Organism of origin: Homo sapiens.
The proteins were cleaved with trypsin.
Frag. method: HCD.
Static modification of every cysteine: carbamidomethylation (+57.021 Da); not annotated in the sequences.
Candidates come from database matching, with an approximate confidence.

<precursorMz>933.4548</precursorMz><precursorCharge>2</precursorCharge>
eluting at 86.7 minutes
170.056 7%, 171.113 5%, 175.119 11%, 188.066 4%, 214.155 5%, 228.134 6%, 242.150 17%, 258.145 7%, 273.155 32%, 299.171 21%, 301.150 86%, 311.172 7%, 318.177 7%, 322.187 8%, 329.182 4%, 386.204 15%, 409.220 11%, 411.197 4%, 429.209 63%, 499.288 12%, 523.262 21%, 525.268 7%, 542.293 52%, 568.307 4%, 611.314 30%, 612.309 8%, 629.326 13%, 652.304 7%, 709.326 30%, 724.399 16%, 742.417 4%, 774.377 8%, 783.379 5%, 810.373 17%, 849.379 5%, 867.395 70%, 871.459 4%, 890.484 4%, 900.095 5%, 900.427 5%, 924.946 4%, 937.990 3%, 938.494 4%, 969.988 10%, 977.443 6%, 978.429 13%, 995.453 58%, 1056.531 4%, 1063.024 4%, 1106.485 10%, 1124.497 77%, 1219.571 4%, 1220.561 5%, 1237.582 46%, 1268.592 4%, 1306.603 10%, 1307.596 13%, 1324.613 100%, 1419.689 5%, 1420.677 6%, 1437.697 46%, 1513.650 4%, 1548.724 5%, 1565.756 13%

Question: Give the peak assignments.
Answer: 170.056 -> b2-H2O | 171.113 -> int(GL) | 175.119 -> y1 | 188.066 -> b2 | 214.155 -> int(LQ-CO) | 242.150 -> int(LQ) | 273.155 -> a3 | 299.171 -> int(GLQ) | 301.150 -> b3 | 311.172 -> int(QLS-H2O) | 322.187 -> y2 | 329.182 -> int(QLS) | 409.220 -> y3 | 411.197 -> b4-H2O | 429.209 -> b4 | 523.262 -> y4 | 525.268 -> b5-NH3 | 542.293 -> b5 | 611.314 -> b6-H2O | 629.326 -> b6 | 652.304 -> y5 | 709.326 -> y6 | 724.399 -> b7-H2O | 774.377 -> y14-H2O++ | 783.379 -> y14++ | 810.373 -> y7 | 849.379 -> y8-H2O | 867.395 -> y8 | 871.459 -> b8 | 924.946 -> p-NH3++ | 977.443 -> y9-H2O | 978.429 -> y9-NH3 | 995.453 -> y9 | 1056.531 -> b10 | 1106.485 -> y10-H2O | 1124.497 -> y10 | 1219.571 -> y11-H2O | 1220.561 -> y11-NH3 | 1237.582 -> y11 | 1306.603 -> y12-H2O | 1307.596 -> y12-NH3 | 1324.613 -> y12 | 1419.689 -> y13-H2O | 1420.677 -> y13-NH3 | 1437.697 -> y13 | 1548.724 -> y14-NH3 | 1565.756 -> y14

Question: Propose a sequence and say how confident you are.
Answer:
* [Carbamyl]-SGLQLSLEQGTGENSFR [0.99]

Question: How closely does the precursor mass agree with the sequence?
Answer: The error is +1.9 ppm relative to the theoretical m/z of 933.4530.